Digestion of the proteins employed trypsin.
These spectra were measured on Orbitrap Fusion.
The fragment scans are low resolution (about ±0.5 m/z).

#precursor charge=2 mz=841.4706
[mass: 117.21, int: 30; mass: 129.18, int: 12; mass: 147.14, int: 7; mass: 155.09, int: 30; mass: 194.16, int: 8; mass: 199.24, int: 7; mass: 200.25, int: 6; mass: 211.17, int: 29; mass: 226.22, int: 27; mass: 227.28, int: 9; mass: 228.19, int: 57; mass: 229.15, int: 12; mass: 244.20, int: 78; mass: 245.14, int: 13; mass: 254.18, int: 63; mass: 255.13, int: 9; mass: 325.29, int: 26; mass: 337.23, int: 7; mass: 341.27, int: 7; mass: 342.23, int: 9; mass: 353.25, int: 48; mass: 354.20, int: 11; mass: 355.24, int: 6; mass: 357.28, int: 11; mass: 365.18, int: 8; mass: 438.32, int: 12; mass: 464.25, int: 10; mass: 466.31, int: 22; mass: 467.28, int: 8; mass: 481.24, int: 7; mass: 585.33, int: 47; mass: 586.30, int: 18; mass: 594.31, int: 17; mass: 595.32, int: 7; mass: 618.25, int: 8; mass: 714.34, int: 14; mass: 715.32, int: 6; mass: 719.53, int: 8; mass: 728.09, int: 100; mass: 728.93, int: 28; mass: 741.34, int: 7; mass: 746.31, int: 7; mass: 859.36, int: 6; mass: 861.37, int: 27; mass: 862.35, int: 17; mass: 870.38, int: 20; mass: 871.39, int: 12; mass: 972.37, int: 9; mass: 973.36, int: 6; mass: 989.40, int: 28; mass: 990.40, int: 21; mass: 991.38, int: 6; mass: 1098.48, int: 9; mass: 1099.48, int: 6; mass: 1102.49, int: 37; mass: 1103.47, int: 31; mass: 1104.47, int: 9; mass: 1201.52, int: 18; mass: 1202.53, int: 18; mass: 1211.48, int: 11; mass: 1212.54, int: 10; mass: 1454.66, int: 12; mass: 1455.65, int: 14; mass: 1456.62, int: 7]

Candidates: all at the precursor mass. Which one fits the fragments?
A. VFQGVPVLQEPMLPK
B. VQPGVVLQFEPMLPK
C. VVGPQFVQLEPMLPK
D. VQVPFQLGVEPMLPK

(B)

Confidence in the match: firm, 99%
Fragment annotation:
129.18,y1-H2O
147.14,y1
211.17,b2-NH3
226.22,y2-H2O
228.19,b2
244.20,y2
325.29,b3
357.28,y3
365.18,b4-NH3
464.25,b5-NH3
481.24,b5
585.33,y5
586.30,y5 iso1
714.34,y6
715.32,y6 iso1
728.09,y13++
861.37,y7
862.35,y7 iso1
972.37,y8-NH3
973.36,y8-NH3 iso1
989.40,y8
990.40,y8 iso1
1102.49,y9
1103.47,y9 iso1
1201.52,y10
1454.66,y13